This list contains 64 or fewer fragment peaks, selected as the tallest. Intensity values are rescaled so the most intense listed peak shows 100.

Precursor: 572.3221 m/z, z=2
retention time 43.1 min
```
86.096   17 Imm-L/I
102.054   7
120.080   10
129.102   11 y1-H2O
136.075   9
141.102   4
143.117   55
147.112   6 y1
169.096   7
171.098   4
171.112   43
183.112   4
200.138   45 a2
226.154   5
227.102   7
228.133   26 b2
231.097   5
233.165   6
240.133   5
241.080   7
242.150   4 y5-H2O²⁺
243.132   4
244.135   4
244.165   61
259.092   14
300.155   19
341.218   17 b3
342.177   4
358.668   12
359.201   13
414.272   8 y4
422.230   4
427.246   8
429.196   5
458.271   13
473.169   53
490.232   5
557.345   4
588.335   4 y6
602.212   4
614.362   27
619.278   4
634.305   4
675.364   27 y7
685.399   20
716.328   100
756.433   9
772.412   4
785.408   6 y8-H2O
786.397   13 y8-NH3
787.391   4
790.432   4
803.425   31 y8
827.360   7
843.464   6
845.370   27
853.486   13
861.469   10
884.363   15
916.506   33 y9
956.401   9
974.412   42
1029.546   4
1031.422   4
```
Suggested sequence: NLLQSSSPAVK - 99%
Mods: none
Elemental formula: C49H86N14O17
Mass error: +0.1 ppm
Backbone bonds with an ion: 6 of 10
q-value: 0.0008
Order not shown by the fragments: N1-L2, P8-V10

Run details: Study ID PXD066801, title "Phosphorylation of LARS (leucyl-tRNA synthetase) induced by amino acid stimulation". The material is from Homo sapiens. Sample details: strain: HEK293T; material: cells; genotype: overexpression of FLAG-tagged LARS; extract: anti-FLAG affinity purification, in-gel digest of LARS band. Proteolysis: trypsin. Instrument | Orbitrap Eclipse.